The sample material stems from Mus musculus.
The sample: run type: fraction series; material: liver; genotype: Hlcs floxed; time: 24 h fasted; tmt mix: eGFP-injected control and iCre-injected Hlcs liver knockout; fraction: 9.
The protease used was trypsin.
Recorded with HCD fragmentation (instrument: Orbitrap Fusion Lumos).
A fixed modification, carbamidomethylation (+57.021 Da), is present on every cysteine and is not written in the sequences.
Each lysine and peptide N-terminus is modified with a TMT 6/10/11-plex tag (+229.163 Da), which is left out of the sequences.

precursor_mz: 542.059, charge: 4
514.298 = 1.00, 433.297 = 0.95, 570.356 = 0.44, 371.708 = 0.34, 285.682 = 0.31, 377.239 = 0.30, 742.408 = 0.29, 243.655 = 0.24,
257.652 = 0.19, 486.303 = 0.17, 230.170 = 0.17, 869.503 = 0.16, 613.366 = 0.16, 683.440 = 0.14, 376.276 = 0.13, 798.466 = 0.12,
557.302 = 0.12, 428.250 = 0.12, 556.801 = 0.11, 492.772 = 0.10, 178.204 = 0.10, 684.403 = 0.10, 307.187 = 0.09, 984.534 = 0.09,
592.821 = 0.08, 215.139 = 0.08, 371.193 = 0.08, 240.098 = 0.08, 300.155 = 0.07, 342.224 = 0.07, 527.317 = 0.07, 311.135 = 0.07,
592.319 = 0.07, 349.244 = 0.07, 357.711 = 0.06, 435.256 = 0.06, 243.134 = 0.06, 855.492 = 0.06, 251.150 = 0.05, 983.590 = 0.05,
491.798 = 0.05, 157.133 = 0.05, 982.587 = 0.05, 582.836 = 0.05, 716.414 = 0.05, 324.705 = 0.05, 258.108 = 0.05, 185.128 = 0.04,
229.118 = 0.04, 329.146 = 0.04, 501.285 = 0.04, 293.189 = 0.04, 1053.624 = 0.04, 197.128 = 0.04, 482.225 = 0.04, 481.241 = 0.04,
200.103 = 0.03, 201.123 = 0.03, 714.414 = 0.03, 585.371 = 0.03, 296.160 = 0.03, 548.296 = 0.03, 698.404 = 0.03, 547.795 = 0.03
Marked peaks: 376.276 y1 +K, 433.297 y2 +G, 570.356 y3 +H, 285.682 y3(2+), 683.440 y4 +L, 342.224 y4(2+), 798.466 y5 +D, 869.503 y6 +A, 435.256 y6(2+), 982.587 y7 +L, 491.798 y7(2+), 1053.624 y8 +A, 527.317 y8(2+), 377.239 b1 +F, 514.298 b2 +H, 257.652 b2(2+), 613.366 b3 +V, 307.187 b3(2+), 742.408 b4 +E, 371.708 b4(2+), 855.492 b5 +L, 428.250 b5(2+), 984.534 b6 +E, 492.772 b6(2+), 556.801 b7(2+) +Q, 592.319 b8(2+) +A, 582.836 y9-NH3(2+), 547.795 b7-H2O(2+), 349.244 a1, 486.303 a2, 585.371 a3, 714.414 a4, 157.133 internal AL-CO, 185.128 internal AL, 200.103 internal QA, 201.123 internal VE-CO, 215.139 internal EL-CO, 229.118 internal VE, 240.098 internal EQ-H2O, 243.134 internal EL, 251.150 internal LH, 258.108 internal EQ, 300.155 internal LAD, 311.135 internal EQA-H2O, 329.146 internal EQA, 371.193 internal LEQ, 230.170 whole tag, 548.296 b7-H2O(2+) 13C, 557.302 b7(2+) 13C, 592.821 b8(2+) 13C, 983.590 y7 13C
Interpretation: FHVELEQALADLHGK (99%)
Elemental formula: C93[13C]8H159N23[15N]2O27; Matched intensity: 89%; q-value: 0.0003; Observed mass: 2164.207 Da; Stretches of unproven order: none